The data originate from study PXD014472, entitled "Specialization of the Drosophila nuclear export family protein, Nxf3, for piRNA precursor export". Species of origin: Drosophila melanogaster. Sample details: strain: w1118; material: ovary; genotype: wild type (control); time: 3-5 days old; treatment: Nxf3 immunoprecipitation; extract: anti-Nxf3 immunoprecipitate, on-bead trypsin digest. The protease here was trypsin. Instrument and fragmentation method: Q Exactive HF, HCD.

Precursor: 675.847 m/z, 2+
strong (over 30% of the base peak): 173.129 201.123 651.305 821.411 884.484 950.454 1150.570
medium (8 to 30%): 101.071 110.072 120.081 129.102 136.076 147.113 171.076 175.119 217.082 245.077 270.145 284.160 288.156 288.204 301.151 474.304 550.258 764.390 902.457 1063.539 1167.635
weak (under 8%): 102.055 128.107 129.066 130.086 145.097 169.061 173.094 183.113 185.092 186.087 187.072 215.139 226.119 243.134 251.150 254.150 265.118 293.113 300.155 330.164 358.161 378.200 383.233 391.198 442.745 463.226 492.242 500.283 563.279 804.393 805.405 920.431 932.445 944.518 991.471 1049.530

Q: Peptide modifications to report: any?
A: None to report.

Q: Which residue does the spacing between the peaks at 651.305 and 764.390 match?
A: Gap 113.085: leucine or isoleucine (L/I), residue mass 113.084.

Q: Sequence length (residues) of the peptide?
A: It has 13 residues.

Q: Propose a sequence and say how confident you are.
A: TVSLEGLTSSNSR - 0.99

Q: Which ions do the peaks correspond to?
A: 175.119 is y(1), 463.226 is y(4), 550.258 is y(5), 651.305 is y(6), 764.390 is y(7), 821.411 is y(8), 950.454 is y(9), 1063.539 is y(10), 1150.570 is y(11), 201.123 is b(2), 288.156 is b(3), 804.393 is y(8)-17, 932.445 is y(9)-18, 183.113 is b(2)-18, 270.145 is b(3)-18, 383.233 is b(4)-18, 173.129 is a(2), 169.061 is int EG-18, 187.072 is int EG, 215.139 is int LT, 243.134 is int LE, 300.155 is int LEG, 330.164 is int SLE, 102.055 is immonium E

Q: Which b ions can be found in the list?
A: b2 and b3.